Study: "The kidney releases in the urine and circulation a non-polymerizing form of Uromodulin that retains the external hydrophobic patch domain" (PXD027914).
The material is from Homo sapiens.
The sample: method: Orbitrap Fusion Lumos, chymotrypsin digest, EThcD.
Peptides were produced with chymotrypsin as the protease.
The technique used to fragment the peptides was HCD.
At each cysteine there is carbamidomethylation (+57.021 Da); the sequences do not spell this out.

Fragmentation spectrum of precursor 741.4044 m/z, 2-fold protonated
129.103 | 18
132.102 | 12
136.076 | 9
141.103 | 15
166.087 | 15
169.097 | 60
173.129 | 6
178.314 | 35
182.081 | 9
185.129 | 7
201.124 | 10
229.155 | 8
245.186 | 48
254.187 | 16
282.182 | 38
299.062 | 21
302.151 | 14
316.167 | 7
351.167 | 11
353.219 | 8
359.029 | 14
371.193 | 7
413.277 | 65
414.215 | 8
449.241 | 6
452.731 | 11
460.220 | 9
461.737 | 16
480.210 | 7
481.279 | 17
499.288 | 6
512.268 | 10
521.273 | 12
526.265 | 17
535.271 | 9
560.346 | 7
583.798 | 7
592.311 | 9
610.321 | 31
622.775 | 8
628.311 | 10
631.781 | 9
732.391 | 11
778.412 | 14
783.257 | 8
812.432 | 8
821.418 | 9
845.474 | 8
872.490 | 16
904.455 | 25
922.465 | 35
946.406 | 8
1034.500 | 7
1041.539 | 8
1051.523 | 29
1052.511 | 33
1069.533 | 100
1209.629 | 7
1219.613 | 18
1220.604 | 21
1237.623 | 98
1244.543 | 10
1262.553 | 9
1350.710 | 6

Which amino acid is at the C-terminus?
Leucine or isoleucine (L/I)

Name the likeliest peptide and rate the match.
[-17.0265]-QKIQEPNTFPAIL
Certainty: 0.99

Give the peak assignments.
| m/z | ion |
|---|---|
| 132.102 | y1 |
| 245.186 | y2 |
| 413.277 | y4 |
| 560.346 | y5 |
| 872.490 | y8 |
| 353.219 | b3 |
| 481.279 | b4 |
| 610.321 | b5 |
| 821.418 | b7 |
| 922.465 | b8 |
| 461.737 | b8 2+ |
| 1069.533 | b9 |
| 535.271 | b9 2+ |
| 583.798 | b10 2+ |
| 1237.623 | b11 |
| 1350.710 | b12 |
| 592.311 | b5-H2O |
| 904.455 | b8-H2O |
| 452.731 | b8-H2O 2+ |
| 1051.523 | b9-H2O |
| 1052.511 | b9-NH3 |
| 526.265 | b9-H2O 2+ |
| 1219.613 | b11-H2O |
| 1220.604 | b11-NH3 |
| 1041.539 | a9 |
| 1209.629 | a11 |
| 141.103 | int PA-CO |
| 169.097 | int PA |
| 185.129 | int AI |
| 282.182 | int PAI |
| 316.167 | int FPA |
| 371.193 | int IQE |
| 460.220 | int PNTF |
| 499.288 | int KIQE |
| 628.311 | int PNTFPA |